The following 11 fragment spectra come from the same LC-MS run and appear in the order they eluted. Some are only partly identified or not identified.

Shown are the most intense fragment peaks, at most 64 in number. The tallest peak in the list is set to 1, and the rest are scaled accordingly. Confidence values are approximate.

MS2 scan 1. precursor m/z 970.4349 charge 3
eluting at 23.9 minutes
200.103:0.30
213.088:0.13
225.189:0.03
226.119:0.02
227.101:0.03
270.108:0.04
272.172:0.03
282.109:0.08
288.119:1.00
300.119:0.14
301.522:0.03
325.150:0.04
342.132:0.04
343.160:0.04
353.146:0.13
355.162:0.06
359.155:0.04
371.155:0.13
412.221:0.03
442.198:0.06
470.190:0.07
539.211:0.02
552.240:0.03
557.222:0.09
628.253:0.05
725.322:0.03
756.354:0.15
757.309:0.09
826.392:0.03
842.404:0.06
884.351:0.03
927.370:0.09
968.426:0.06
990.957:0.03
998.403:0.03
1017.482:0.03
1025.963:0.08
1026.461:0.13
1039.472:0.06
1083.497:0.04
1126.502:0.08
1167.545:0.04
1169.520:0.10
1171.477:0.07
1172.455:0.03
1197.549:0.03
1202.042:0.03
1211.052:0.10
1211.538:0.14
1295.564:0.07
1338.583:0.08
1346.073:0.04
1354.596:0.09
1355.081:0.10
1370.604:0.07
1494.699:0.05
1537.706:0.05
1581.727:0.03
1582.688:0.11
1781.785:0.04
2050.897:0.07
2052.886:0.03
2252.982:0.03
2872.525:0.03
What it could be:
* AQPDSAPGAESDAKPDAKPESTPDEGAPGD via the M+2 peak (strong)
Formula: C119H183N33O52; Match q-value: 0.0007; Observed mass: 2908.283 Da (M+2 peak)
What each peak is:
mz,ion
200.10,b2
213.09,int(PD)
226.12,int(QP)
227.10,int(PE)
270.11,y3-H2O
282.11,int(PDS-H2O)
288.12,y3
300.12,int(PDS)
342.13,int(PDE)
355.16,int(PGAE)
359.16,y4
371.16,int(PDSA)
412.22,int(DAKP)
470.19,int(PDEGA)
552.24,b6-H2O
557.22,int(PGAESD)
927.37,y10-H2O
1169.52,y24^2
1171.48,y12
1346.07,y28-NH3^2
1354.60,y28^2
1370.60,y14
1582.69,y16

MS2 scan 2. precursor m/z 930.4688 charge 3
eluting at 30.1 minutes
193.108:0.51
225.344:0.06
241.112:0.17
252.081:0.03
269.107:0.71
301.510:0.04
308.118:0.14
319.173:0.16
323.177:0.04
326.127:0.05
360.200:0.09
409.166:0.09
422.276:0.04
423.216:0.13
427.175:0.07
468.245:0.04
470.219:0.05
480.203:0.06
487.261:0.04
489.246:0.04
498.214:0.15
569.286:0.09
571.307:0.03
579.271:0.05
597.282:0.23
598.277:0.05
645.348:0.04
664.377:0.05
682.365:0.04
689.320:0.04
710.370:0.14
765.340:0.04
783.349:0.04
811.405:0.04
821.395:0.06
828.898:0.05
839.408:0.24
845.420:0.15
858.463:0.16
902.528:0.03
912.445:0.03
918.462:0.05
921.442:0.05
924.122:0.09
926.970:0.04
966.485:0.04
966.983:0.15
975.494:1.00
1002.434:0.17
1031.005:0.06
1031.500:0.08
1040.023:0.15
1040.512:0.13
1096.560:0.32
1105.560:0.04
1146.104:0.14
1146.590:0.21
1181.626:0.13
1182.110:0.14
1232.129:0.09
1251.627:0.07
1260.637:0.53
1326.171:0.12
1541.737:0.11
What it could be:
* HMGTAVLEPPVKQNPTQDAEREQGR via the M+1 peak (very strong)
Formula: C116H190N38O40S; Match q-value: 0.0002; Observed mass: 2788.385 Da (M+1 peak)
What each peak is:
mz,ion
241.11,a2
269.11,b2
308.12,b3-H2O
323.18,y5^2
326.13,b3
360.20,y3
409.17,b4-H2O
422.28,int(PPVK)
423.22,y7^2
427.18,b4
470.22,a5
480.20,b5-H2O
489.25,y4
498.21,b5
569.29,a6
579.27,b6-H2O
597.28,b6
645.35,y5
664.38,int(PPVKQN)
710.37,b7
821.40,b8-H2O
828.90,y14^2
839.41,b8
845.42,y7
918.46,b9-H2O
924.12,precursor-H2O^3
926.97,y16^2
966.49,y17-H2O^2
966.98,y17-NH3^2
975.49,y17^2
1031.01,y18-H2O^2
1031.50,y18-NH3^2
1040.02,y18^2
1096.56,y19^2
1146.10,y20^2
1181.63,y21^2
1232.13,y22^2
1251.63,y23-H2O^2
1260.64,y23^2
1326.17,y24^2

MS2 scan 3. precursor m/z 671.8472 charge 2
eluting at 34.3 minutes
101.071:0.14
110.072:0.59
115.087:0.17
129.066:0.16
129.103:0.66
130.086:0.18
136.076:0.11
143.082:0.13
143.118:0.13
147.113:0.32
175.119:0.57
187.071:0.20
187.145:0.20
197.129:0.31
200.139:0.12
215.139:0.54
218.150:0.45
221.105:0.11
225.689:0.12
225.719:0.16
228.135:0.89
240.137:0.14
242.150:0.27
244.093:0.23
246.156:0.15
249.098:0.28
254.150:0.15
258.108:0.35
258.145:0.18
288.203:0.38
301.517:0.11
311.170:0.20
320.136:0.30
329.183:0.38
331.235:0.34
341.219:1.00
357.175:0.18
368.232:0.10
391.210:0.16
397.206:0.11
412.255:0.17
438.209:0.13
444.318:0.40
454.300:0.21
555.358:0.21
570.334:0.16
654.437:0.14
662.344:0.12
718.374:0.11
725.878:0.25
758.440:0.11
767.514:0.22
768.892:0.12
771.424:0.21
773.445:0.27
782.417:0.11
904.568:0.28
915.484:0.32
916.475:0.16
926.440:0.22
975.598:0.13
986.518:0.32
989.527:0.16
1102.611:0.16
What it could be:
* AN[+0.9840]GLAGSPAEVVEK (strong)
Formula: C57H95N15O22; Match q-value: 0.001; Observed mass: 1341.680 Da
What each peak is:
mz,ion
129.10,y1-H2O
130.09,y1-NH3
147.11,y1
187.07,b2
244.09,b3
258.15,y2-H2O
329.18,a4
357.18,b4
771.42,y7
915.48,y9
986.52,y10

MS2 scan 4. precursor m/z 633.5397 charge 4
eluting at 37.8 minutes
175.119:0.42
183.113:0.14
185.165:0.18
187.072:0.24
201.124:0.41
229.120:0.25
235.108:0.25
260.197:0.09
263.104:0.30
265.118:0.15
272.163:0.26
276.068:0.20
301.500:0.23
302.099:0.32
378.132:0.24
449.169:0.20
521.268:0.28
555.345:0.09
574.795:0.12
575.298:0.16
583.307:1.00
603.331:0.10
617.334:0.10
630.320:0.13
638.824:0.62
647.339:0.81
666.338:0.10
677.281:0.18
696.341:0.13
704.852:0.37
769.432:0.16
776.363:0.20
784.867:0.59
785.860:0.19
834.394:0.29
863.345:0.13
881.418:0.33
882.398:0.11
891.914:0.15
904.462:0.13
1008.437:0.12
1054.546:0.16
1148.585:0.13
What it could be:
* IDFDADADVC[+57.0215]DQPTLEEHQRR via the M+1 peak (strong)
Formula: C104H160N32O40S; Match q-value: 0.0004; Observed mass: 2530.130 Da (M+1 peak)
What each peak is:
mz,ion
175.12,y1
187.07,int(DA)
201.12,a2
229.12,b2
235.11,int(DF-CO)
263.10,int(DF)
302.10,int(DAD)
378.13,int(DFD)
449.17,int(DFDA)
574.80,y9-NH3^2
575.30,y9-NH3^2 13C
583.31,y9^2
638.82,y10-NH3^2
647.34,y10^2
677.28,b6
696.34,y11-NH3^2
704.85,y11^2
784.87,y12^2
834.39,y13^2
863.35,b8
891.91,y14^2
1148.59,y9-NH3

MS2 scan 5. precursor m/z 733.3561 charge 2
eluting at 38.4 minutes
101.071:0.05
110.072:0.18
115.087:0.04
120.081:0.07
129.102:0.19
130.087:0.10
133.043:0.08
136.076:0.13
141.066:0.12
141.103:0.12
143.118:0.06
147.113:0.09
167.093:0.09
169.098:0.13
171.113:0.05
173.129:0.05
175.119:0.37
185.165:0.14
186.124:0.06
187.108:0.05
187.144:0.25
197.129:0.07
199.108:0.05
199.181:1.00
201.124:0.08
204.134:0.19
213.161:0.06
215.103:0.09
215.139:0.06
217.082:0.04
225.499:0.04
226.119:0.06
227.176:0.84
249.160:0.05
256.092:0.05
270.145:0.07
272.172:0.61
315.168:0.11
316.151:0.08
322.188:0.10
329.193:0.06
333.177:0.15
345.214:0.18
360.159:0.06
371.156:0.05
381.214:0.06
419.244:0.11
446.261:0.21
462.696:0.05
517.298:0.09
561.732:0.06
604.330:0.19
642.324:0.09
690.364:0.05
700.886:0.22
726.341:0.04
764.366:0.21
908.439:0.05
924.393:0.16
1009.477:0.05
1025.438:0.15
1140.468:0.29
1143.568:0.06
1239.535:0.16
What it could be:
* LLVDTC[+57.0215]C[+57.0215]SALEK[+57.0215] (weak)
* LLVDTC[+57.0215]C[+57.0215]SALE[+57.0215]K (very weak)
Observed mass: 1464.698 Da
What each peak is (top candidate):
mz,ion
133.04,immonium C(cam)
185.17,int(LV-CO)
186.12,y1-H2O
187.11,y1-NH3
199.18,a2
204.13,y1
213.16,int(LV)
215.10,int(VD)
217.08,int(DT)
227.18,b2
315.17,y2-H2O
316.15,y2-NH3
333.18,y2
446.26,y3
462.70,y7^2
517.30,y4
561.73,y9-H2O^2
604.33,y5
764.37,y6
924.39,y7
1025.44,y8
1140.47,y9
1239.54,y10

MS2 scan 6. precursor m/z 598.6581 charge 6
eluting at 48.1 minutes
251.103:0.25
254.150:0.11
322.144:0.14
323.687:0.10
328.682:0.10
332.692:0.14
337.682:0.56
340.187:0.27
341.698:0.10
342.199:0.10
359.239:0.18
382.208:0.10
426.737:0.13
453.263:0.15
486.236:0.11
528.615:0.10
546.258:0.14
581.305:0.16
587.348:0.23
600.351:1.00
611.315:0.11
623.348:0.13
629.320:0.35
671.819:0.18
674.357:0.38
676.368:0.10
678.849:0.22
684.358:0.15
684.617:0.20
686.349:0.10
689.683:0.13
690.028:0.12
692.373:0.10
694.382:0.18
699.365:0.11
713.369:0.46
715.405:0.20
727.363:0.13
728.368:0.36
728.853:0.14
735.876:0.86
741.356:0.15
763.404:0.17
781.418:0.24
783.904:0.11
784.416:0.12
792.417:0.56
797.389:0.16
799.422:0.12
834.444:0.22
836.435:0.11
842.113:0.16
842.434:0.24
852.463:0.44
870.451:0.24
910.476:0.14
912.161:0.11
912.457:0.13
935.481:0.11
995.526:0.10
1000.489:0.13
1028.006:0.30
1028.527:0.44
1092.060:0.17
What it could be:
* GTLTHTVAAPIEIVKGEEGVLNVTRPNDERQNK via the M+1 peak (strong)
Formula: C153H257N47O52; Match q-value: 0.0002; Protein match: Large ribosomal subunit protein uL6 (rplF, A0ABY6IA43); Protein's organism: Streptomyces peucetius; Observed mass: 3585.905 Da (M+1 peak)
What each peak is:
mz,ion
254.15,b3-H2O
328.68,y5-H2O^2
337.68,y5^2
340.19,int(PIE)
382.21,b8-H2O^2
426.74,b9^2
528.62,y13^3
611.32,b6
629.32,y10^2
674.36,y5
678.85,y11^2
692.37,b7-H2O
727.36,y12-NH3^2
728.37,y19^3
735.88,y12^2
763.40,b8-H2O
781.42,b8
783.90,y13-NH3^2
792.42,y13^2
834.44,b9-H2O
842.11,y22^3
852.46,b9
870.45,y15^2
912.16,y24^3
1000.49,y8
1028.01,y18^2
1092.06,y19^2

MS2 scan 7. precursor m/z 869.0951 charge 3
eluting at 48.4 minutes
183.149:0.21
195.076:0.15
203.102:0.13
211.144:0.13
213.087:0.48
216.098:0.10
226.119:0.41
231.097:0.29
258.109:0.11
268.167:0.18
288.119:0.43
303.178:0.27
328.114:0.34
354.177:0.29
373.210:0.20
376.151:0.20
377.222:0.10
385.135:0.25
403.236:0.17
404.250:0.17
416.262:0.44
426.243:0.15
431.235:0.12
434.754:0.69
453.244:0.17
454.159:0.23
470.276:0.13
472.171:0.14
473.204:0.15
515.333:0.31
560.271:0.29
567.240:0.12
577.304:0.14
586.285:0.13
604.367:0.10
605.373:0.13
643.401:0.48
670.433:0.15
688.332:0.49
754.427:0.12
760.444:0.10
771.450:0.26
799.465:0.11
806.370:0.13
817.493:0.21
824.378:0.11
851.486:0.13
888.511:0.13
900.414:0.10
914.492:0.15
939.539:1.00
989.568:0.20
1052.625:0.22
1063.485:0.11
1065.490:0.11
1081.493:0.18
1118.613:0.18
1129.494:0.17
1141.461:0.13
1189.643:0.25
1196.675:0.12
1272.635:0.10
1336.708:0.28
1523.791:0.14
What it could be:
* ETYPLGYEQPDDGSLAPQQVIQR via the M+1 peak (very strong)
Formula: C114H174N30O40; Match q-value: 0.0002; Observed mass: 2604.263 Da (M+1 peak)
What each peak is:
mz,ion
183.15,int(PL-CO)
203.10,a2
211.14,int(PL)
213.09,b2-H2O
226.12,int(QP)
231.10,b2
258.11,int(EQ)
268.17,int(PLG)
303.18,y2
328.11,int(PDD)
354.18,int(PQQ)
376.15,b3-H2O
385.14,int(PDDG)
416.26,y3
426.24,y7-NH3^2
434.75,y7^2
453.24,int(PQQV)
470.28,y8^2
472.17,int(PDDGS)
473.20,b4-H2O
515.33,y4
560.27,int(PLGYE)
586.29,b5-H2O
643.40,y5
688.33,int(PLGYEQ)
754.43,y6-NH3
771.45,y6
806.37,b7-H2O
824.38,b7
851.49,y7-NH3
939.54,y8
1052.63,y9
1063.49,b9-H2O
1081.49,b9
1196.68,y11
1523.79,y14

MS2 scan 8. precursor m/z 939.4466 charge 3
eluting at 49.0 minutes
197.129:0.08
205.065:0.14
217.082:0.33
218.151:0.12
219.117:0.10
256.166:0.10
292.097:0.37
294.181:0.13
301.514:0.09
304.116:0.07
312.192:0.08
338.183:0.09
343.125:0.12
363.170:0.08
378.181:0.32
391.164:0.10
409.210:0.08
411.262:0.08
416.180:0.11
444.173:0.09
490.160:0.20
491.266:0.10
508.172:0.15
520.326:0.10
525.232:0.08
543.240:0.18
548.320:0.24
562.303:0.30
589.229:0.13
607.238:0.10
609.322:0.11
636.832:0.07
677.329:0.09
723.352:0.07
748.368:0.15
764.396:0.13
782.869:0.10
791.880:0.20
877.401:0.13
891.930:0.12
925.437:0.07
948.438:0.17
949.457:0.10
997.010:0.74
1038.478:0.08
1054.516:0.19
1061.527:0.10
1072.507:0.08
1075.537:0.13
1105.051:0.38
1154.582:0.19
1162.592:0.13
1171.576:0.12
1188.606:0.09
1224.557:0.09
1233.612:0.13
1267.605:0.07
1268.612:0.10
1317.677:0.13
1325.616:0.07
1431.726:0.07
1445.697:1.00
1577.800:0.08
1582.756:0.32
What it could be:
* SESGM[+15.9949]VTDPITVHPDATLAEADALC[+57.0215]AK via the M+1 peak (moderate)
* SESGM[+15.9949]VTDPITVHPDATLAEADAIC[+57.0215]AK via the M+1 peak (very weak)
Observed mass: 2815.318 Da (M+1 peak)
What each peak is (top candidate):
mz,ion
205.07,int(GM[+15.9949])
217.08,b2
218.15,y2
292.10,int(SGM[+15.9949])
294.18,int(PIT-H2O)
304.12,b3
312.19,int(PIT)
338.18,int(TVH)
343.13,b4-H2O
378.18,y3
391.16,int(SGM[+15.9949]V)
411.26,int(PITV)
444.17,b5-CH4SO
490.16,b5-H2O
491.27,y4
508.17,b5
543.24,b6-CH4SO
548.32,int(PITVH)
562.30,y5
589.23,b6-H2O
607.24,b6
677.33,y6
723.35,y14^2
748.37,y7
782.87,y15-H2O^2
791.88,y15^2
877.40,y8
891.93,y17^2
925.44,b18-H2O^2
948.44,y9
997.01,y19^2
1054.52,y20^2
1061.53,y10
1105.05,y21^2
1154.58,y22^2
1162.59,y11
1233.61,y12
1445.70,y14
1582.76,y15

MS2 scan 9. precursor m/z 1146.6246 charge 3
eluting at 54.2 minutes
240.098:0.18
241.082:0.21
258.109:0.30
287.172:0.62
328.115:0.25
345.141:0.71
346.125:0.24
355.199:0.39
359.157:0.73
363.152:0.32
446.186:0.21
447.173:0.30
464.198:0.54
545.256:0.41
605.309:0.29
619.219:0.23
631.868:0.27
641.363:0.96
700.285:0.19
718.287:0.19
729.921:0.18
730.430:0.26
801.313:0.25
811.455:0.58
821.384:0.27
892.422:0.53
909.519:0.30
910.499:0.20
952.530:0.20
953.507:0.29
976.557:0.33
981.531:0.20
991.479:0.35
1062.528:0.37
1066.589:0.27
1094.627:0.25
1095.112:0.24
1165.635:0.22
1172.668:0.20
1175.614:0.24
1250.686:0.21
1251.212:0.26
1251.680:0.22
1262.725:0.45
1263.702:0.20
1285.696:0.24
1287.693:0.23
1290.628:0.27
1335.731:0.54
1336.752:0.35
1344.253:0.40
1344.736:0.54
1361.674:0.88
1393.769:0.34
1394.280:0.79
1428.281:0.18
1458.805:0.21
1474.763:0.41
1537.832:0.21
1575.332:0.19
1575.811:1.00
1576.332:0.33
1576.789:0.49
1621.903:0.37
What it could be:
* TGKPSGLPATRPVPVYPVKIEGDDVLVSVTQES via the M+2 peak (strong)
Formula: C153H251N39O50; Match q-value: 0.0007; Protein match: Non-heme iron oxygenase ferredoxin subunit (OGH68_08315, A0ABY6I418); Protein's organism: Streptomyces peucetius; Observed mass: 3436.852 Da (M+2 peak)
What each peak is:
mz,ion
240.10,int(QE-H2O)
258.11,int(QE)
287.17,b3
345.14,y3-H2O
346.13,y3-NH3
355.20,int(PSGL)
359.16,int(TQE)
363.15,y3
446.19,y4-H2O
447.17,y4-NH3
464.20,y4
545.26,y5-H2O
631.87,b13^2
641.36,b7
729.92,b15^2
811.46,b16^2
909.52,b18^2
910.50,b10
1066.59,b11
1094.63,b21^2
1262.73,b13
1287.69,b25^2
1335.73,b26-NH3^2
1344.25,b26^2
1393.77,b27^2
1394.28,b27^2 13C
1428.28,b28-H2O^2
1474.76,y28-NH3^2
1575.33,y30^2
1621.90,b16

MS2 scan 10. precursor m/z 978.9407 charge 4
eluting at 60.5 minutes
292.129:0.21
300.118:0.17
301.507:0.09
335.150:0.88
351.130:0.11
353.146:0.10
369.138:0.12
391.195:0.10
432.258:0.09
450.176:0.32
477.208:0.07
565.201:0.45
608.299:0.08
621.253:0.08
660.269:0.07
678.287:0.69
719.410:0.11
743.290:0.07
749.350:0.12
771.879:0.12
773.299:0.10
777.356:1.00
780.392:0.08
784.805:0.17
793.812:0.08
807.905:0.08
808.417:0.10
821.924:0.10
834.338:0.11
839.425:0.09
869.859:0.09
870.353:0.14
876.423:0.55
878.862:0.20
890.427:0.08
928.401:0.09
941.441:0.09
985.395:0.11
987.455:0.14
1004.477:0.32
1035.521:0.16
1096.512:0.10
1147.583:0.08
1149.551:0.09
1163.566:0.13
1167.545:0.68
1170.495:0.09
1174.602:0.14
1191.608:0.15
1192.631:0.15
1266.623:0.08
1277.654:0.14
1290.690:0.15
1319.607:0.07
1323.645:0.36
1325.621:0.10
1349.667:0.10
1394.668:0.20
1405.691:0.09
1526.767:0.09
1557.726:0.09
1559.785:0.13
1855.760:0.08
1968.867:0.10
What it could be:
* TSGHM[+15.9949]WGPDGQEADTVAVLPDSSYAGVYQVVIDDC[+57.0215]R via the M+1 peak (strong)
Formula: C167H251N45O60S2; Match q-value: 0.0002; Protein match: Isocitrate dehydrogenase [NADP] (OGH68_02870, A0ABY6I0M4); Protein's organism: Streptomyces peucetius; Observed mass: 3911.734 Da (M+1 peak)
What each peak is:
mz,ion
292.13,int(YQ)
300.12,int(PDS)
335.15,y2
391.20,int(VYQ)
450.18,y3
565.20,y4
621.25,int(PDSSYA)
660.27,y5-H2O
678.29,y5
743.29,b14^2
773.30,b7
777.36,y6
784.81,b15-H2O^2
793.81,b15^2
834.34,b16-H2O^2
869.86,b17-H2O^2
870.35,b8
876.42,y7
878.86,b17^2
928.40,b18^2
985.40,b9
987.46,y8-NH3
1004.48,y8
1149.55,y9-H2O
1163.57,y21^2
1167.55,y9
1266.62,y10
1323.65,y11
1394.67,y12
1557.73,y13
1855.76,b18
1968.87,b19

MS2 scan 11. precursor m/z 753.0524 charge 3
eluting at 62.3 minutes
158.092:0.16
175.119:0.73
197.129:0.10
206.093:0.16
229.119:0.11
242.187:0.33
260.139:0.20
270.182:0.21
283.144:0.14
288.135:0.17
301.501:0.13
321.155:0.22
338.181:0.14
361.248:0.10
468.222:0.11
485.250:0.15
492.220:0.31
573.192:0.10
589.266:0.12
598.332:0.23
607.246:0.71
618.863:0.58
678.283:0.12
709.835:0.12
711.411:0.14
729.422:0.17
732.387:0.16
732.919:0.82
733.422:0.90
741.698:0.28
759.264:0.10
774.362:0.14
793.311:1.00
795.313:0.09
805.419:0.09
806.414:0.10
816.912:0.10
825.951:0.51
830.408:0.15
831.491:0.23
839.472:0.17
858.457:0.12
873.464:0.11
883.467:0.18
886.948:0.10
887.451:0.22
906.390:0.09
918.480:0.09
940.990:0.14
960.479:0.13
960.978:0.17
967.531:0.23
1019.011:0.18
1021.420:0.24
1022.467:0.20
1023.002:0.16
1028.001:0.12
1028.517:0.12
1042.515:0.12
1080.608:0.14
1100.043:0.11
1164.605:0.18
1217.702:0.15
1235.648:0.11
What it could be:
* [+57.0215]-RYDDADLDRLQQILFYR (weak)
* RYD[+57.0215]DADLDRLQQILFYR (very weak)
Observed mass: 2256.135 Da
What each peak is (top candidate):
mz,ion
158.09,y1-NH3
175.12,y1
229.12,int(DL)
321.16,y2-NH3
338.18,y2
468.22,y3-NH3
485.25,y3
492.22,b3
589.27,b9^2
598.33,y4
607.25,b4
618.86,y9^2
678.28,b5
709.84,b11^2
711.41,y5
732.92,y11^2
733.42,y11^2 13C
793.31,b6
825.95,y13^2
830.41,b13^2
839.47,y6
883.47,y14^2
886.95,b14^2
887.45,b14^2 13C
906.39,b7
940.99,y15^2
960.48,b15^2
960.98,b15^2 13C
967.53,y7
1021.42,b8
1080.61,y8

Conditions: organism=Streptomyces peucetius subsp. caesius. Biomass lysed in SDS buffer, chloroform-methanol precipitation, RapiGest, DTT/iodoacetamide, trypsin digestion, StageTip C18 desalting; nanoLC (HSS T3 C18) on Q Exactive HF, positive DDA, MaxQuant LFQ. Digested with trypsin. The spectra come from Q Exactive HF, and fragmentation was by HCD.